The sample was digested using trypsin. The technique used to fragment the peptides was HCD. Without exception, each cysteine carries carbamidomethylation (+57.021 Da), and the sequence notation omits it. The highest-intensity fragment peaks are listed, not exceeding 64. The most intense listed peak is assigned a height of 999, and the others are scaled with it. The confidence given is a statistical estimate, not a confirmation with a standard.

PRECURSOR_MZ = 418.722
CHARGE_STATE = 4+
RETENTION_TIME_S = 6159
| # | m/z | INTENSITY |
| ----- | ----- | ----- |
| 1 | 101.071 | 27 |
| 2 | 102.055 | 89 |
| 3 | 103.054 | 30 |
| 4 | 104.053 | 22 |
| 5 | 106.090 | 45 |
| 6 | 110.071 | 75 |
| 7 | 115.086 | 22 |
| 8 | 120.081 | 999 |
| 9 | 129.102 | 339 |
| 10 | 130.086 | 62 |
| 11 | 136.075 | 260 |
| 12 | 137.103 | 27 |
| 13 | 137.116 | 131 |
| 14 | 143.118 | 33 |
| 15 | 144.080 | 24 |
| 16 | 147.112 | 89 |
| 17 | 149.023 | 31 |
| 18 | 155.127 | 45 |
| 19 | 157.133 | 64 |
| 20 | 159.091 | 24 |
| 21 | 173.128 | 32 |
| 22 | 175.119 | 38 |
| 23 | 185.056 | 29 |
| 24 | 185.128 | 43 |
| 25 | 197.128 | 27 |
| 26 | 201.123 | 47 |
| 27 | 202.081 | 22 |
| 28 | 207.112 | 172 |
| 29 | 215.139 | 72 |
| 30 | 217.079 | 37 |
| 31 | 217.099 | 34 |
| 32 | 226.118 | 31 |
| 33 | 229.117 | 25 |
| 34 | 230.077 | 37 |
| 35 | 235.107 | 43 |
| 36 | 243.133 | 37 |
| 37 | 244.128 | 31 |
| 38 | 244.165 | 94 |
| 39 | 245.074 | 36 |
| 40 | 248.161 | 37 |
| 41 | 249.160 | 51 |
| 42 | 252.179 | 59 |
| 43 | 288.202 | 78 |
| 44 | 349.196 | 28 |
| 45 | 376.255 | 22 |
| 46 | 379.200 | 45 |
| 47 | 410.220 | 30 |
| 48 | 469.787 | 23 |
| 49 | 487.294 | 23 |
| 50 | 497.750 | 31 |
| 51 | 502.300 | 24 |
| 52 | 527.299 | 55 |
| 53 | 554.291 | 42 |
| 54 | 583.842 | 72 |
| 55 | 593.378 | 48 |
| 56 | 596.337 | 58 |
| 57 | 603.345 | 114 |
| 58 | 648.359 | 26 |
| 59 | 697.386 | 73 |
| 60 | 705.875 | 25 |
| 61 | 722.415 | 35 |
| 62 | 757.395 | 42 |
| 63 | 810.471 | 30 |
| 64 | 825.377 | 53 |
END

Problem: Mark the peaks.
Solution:
- y1, 147.11
- y2, 248.16
- y3, 376.26
- y5, 596.34
- y6, 697.39
- y6^2, 349.20
- y7, 810.47
- y8^2, 469.79
- y9^2, 527.30
- y10^2, 583.84
- y11^2, 648.36
- y12^2, 705.88
- y1-H2O, 129.10
- y1-NH3, 130.09
- LT-H2O internal, 197.13
- ID-CO internal, 201.12
- ND-CO internal, 202.08
- LT internal, 215.14
- ID internal, 229.12
- ND internal, 230.08
- EI internal, 243.13
- DK internal, 244.13
- DE internal, 245.07
- imm E, 102.06
- imm F, 120.08
- imm Y, 136.08

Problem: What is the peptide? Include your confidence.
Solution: FNDEIDKLTGYKTK
Chance of being right: 0.99

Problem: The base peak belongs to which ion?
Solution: That peak, m/z 120.081, is imm F: the immonium ion of phenylalanine.

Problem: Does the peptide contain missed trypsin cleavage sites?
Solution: After K7 and K12; 2 in total.